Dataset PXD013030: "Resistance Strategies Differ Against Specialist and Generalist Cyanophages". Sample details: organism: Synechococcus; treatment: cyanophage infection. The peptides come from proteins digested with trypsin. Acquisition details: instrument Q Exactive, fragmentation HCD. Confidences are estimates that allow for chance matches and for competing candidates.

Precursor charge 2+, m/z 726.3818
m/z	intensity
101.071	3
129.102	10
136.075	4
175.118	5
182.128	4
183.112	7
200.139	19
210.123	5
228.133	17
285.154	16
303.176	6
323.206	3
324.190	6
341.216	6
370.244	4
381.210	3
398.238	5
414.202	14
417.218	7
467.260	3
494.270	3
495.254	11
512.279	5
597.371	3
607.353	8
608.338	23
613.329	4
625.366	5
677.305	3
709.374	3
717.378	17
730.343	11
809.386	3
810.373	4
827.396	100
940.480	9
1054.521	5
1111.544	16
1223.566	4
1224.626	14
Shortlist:
1. QVLGNLPPTDNQR (near certain, 99%)
PTMs: none; Precursor mass error: -2.6 ppm; Explained intensity: 89%; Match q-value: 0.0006; Neutral mass: 1450.749 Da; Order not shown by the fragments: Q1-V2, P8-D10
Peaks accounted for:
101.071	3	a(1)
129.102	10	none
136.075	4	none
175.118	5	y(1)
182.128	4	none
183.112	7	none
200.139	19	a(2)
210.123	5	b(2)-H2O
228.133	17	b(2)
285.154	16	internal LGN
303.176	6	y(2)
323.206	3	b(3)-H2O
324.190	6	b(3)-NH3
341.216	6	b(3)
370.244	4	a(4)
381.210	3	b(4)-NH3
398.238	5	b(4)
414.202	14	y(7)(2+)
417.218	7	y(3)
467.260	3	none
494.270	3	b(5)-H2O
495.254	11	b(5)-NH3
512.279	5	b(5)
597.371	3	a(6)
607.353	8	b(6)-H2O
608.338	23	b(6)-NH3
613.329	4	none
625.366	5	b(6)
677.305	3	none
709.374	3	none
717.378	17	precursor-H2O(2+)
730.343	11	y(6)
809.386	3	y(7)-H2O
810.373	4	y(7)-NH3
827.396	100	y(7)
940.480	9	y(8)
1054.521	5	y(9)
1111.544	16	y(10)
1223.566	4	none
1224.626	14	y(11)